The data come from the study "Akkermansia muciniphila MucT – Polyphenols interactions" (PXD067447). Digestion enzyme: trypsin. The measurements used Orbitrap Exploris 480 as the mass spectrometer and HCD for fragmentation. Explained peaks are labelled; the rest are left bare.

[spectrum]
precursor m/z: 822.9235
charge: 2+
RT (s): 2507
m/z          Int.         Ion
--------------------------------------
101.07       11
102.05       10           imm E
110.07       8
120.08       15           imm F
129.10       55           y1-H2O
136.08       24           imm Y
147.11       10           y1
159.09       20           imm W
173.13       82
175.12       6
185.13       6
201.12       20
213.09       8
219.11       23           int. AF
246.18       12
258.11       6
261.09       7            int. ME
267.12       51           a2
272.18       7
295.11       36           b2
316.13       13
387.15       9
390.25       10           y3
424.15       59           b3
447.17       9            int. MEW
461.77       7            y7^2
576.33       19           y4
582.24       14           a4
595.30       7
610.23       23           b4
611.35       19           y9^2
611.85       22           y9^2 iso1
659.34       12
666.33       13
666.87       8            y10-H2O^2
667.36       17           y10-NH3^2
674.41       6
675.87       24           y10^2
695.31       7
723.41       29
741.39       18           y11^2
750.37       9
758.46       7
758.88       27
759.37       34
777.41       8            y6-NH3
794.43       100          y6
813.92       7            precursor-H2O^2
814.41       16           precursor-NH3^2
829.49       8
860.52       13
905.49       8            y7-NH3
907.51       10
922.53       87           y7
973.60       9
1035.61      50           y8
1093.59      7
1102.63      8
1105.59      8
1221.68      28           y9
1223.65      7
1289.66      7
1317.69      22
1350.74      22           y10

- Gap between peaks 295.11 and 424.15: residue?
  The step is 129.04; glutamate (E) has residue mass 129.04 and matches it.

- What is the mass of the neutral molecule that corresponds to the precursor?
  A neutral mass of 1643.832 Da follows from (m/z − 1.00728) × 2.

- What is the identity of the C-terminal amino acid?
  The residue is lysine (K).

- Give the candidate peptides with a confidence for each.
  #1 YMEWLKAFWSRK | 0.99

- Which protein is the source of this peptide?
  Beta-galactosidase (Amuc_0771, B2UQ71), residues 215 to 226.

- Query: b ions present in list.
  b2, b3 and b4.